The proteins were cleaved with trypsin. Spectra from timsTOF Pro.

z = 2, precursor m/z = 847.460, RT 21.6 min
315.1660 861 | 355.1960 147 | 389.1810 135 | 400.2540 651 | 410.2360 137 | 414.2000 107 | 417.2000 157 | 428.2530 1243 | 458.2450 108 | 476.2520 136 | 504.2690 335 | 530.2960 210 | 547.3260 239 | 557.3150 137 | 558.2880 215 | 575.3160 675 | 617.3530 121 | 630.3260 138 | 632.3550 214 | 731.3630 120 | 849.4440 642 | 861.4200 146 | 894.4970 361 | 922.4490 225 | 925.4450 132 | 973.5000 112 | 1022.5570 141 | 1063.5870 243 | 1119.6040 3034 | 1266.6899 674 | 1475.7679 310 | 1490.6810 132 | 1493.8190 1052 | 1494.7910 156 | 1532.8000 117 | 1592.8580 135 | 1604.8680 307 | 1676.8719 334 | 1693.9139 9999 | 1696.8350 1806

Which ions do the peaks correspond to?
504.2690 y4, 632.3550 y5, 894.4970 y7, 1022.5570 y8, 1119.6040 y9, 1266.6899 y10, 1493.8190 y12, 1592.8580 y13, 315.1660 b3, 428.2530 b4, 575.3160 b5, 1475.7679 y12-H2O, 410.2360 b4-H2O, 557.3150 b5-H2O, 558.2880 b5-NH3, 400.2540 a4, 547.3260 a5, 1693.9139 p, 389.1810 PQY internal

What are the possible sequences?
{"TVNLFPQYVKDEIK": 0.99}

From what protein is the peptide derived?
Secernin-3 (Scrn3, Q3TMH2), residues 397 to 410.

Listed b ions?
b3, b4 and b5.

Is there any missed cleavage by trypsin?
Missed sites: 1, after K10.